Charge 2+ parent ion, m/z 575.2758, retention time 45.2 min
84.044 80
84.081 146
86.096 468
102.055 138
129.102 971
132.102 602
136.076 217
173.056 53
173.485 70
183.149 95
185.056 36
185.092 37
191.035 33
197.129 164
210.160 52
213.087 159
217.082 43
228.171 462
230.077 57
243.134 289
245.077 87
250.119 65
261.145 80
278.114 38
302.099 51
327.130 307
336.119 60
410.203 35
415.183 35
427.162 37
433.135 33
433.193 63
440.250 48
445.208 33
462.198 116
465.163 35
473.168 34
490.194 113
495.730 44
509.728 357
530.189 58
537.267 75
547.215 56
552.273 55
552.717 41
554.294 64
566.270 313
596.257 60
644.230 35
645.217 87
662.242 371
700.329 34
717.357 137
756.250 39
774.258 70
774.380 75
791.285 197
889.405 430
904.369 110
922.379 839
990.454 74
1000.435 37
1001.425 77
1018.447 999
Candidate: KVPDNYGDEI - almost certain, 99%
Monoisotopic mass: 1148.5350 Da
Matched intensity: 80%
Species: Homo sapiens
Measured neutral mass: 1148.537 Da
Fragment matches: 132.102 (y1 +I), 261.145 (y2 +E), 433.193 (y4 +GD), 596.257 (y5 +Y), 922.379 (y8 +PDN), 228.171 (b2 +KV), 440.250 (b4 +PD), 554.294 (b5 +N), 717.357 (b6 +Y), 774.380 (b7 +G), 889.405 (b8 +D), 445.208 (b8++), 1018.447 (b9 +E), 509.728 (b9++), 243.134 (y2-H2O), 415.183 (y4-H2O), 904.369 (y8-H2O), 210.160 (b2-H2O), 537.267 (b5-NH3), 700.329 (b6-NH3), 1000.435 (b9-H2O), 1001.425 (b9-NH3), 990.454 (a9), 566.270 (precursor-H2O++), 173.056 (int(GD)), 185.092 (int(PD-CO)), 197.129 (int(VP)), 213.087 (int(PD)), 217.082 (int(DE-CO)), 230.077 (int(DN)), 245.077 (int(DE)), 250.119 (int(NY-CO)), 278.114 (int(NY)), 302.099 (int(GDE)), 327.130 (int(PDN)), 336.119 (int(YGD)), 465.163 (int(YGDE)), 490.194 (int(PDNY)), 547.215 (int(PDNYG)), 662.242 (int(PDNYGD)), 84.044 (imm(E-H2O)), 84.081 (imm(K-NH3)), 86.096 (imm(L/I)), 102.055 (imm(E)), 136.076 (imm(Y))

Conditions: Organism(s): Homo sapiens. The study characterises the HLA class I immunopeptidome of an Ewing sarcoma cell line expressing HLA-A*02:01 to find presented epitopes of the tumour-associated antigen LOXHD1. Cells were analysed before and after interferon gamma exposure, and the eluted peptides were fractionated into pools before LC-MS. Experimental condition: run type: fraction series; strain: SK-N-MC expressing HLA-A*02:01; material: cells; health: Ewing sarcoma; treatment: interferon gamma; dose: 100 IU/mL; time: 24 h; extract: HLA class I peptides (bb7.2 immunoprecipitation); fraction: 4. Which protease was used? None; the peptides were measured undigested. The instrument in this experiment was Orbitrap Fusion; ions were fragmented by HCD.